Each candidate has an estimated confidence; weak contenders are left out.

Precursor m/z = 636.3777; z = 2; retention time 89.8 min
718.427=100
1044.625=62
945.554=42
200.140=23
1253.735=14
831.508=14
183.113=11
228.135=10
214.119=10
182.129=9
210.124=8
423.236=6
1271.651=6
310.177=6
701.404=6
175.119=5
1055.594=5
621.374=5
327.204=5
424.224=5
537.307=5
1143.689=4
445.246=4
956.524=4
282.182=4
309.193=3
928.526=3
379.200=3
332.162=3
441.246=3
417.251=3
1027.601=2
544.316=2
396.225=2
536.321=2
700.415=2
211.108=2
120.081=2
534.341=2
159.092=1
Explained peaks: nothing assigned
Ranking: unidentified

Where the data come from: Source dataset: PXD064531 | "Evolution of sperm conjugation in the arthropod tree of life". The protein sample was treated with trypsin for digestion. Measurements were performed with Orbitrap Fusion Lumos as the instrument.